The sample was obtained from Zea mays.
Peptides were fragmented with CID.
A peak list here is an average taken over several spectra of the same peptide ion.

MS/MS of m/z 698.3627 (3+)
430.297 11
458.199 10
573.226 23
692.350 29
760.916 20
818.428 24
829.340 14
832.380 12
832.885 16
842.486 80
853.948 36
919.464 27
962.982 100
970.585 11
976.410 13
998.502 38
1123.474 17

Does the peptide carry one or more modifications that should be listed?
No reportable modification.

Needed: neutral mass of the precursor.
The calculation (m/z − 1.00728) × 3 returns 2092.066 Da.

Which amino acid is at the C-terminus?
K, that is, lysine.

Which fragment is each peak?
y4 (430.297), b5 (458.199), b6 (573.226), prec-H2O 3+ (692.350), y14 2+ (760.916), y15 2+ (818.428), b9 (829.340), b16 2+ (832.380), b16 2+ M+1 (832.885), y8 (842.486), y16 2+ (853.948), y17 2+ (919.464), y18 2+ (962.982), y9 (970.585), b10 (976.410), y19 2+ (998.502), b11 (1123.474)

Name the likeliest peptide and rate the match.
{"PASMADAQGFFKPLSDVIAK": "confident"}

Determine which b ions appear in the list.
b5, b6, b9, b10, b11 and b16.

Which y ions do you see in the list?
y4, y8, y9, y14, y15, y16, y17, y18 and y19.

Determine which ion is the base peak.
m/z 962.982 corresponds to y18 2+, i.e. the last 18 residues (SMADAQGFFKPLSDVIAK), charge 2+.